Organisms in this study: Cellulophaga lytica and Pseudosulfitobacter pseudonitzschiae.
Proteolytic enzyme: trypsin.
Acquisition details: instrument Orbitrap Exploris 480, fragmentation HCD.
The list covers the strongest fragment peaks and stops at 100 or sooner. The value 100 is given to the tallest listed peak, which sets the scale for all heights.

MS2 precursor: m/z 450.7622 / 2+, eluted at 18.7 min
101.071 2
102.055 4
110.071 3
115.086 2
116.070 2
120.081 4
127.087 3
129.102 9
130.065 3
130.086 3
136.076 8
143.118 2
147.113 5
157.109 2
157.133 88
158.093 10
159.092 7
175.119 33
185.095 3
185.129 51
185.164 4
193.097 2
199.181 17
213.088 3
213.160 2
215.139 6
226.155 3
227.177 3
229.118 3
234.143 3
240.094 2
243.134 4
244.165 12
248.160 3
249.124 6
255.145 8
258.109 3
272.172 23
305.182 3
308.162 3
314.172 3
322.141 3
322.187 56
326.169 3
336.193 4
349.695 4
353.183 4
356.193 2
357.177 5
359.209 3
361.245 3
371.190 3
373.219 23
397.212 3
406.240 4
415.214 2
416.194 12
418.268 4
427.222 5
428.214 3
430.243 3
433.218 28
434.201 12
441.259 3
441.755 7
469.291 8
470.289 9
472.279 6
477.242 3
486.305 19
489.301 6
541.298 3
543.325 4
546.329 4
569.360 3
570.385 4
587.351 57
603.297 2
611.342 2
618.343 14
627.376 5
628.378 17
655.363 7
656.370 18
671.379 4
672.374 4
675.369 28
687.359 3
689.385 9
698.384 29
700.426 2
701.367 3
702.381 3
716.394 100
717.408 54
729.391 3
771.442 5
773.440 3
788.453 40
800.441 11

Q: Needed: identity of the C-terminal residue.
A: Arginine [R].

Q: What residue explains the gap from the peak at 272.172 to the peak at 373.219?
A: Observed 101.047, residue mass 101.048, matched to threonine (T).

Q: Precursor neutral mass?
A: 899.510 Da, where the mass equals 2 times (m/z − 1.00728).

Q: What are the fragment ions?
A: 175.119 = y1; 272.172 = y2; 373.219 = y3; 486.305 = y4; 587.351 = y5; 716.394 = y6; 185.129 = b2; 314.172 = b3; 157.109 = y1-H2O; 158.093 = y1-NH3; 255.145 = y2-NH3; 356.193 = y3-NH3; 698.384 = y6-H2O; 349.695 = y6-H2O²⁺; 406.240 = y7-H2O²⁺; 397.212 = b4-H2O; 611.342 = b6-H2O; 157.133 = a2; 441.755 = prec-H2O²⁺; 215.139 = internal TL; 243.134 = internal LE; 102.055 = imm E

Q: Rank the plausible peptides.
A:
#1 ALETLTPR, probability 99%
Likely also present: LLEQIASK, charge 2, m/z 451.27; its peaks: 147.113 = y1; 227.177 = b2; 234.143 = y2; 305.182 = y3; 418.268 = y4; 675.369 = y6; 788.453 = y7